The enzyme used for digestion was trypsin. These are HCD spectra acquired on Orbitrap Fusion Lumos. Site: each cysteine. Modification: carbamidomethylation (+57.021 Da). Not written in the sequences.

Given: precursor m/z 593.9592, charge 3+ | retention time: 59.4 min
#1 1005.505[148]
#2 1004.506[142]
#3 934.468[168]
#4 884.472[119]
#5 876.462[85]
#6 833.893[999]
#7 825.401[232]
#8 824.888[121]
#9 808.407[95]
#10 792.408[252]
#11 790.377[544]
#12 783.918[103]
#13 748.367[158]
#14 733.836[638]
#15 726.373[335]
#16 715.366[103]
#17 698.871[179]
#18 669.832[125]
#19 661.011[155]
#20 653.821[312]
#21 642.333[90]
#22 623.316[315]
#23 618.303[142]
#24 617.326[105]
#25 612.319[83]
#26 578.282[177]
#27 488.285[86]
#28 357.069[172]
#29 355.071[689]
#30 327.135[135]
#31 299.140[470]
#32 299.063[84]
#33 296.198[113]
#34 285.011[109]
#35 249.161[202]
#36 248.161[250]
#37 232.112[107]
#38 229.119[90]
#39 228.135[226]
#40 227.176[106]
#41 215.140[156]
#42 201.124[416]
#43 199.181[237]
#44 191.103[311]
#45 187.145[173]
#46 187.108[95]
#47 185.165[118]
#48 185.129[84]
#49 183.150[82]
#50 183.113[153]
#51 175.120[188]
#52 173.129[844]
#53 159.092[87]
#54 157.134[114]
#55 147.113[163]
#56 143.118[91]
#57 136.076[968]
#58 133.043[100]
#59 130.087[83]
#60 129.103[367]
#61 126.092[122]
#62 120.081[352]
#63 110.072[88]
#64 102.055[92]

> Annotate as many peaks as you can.
175.120 y1 | 488.285 y4 | 617.326 y5 | 748.367 y6 | 876.462 y7 | 1005.505 y8 | 618.303 y10^2 | 653.821 y11^2 | 733.836 y12^2 | 790.377 y13^2 | 833.893 y14^2 | 201.124 b2 | 824.888 y14-H2O^2 | 183.113 b2-H2O | 296.198 b3-H2O | 173.129 a2 | 102.055 immonium E | 133.043 immonium C(cam)

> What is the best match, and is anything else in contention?
ISLCATEEKMEEALR, 99%

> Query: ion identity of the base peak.
You are looking at y14^2 at m/z 833.893, which corresponds to the last 14 residues (SLCATEEKMEEALR), charge 2+.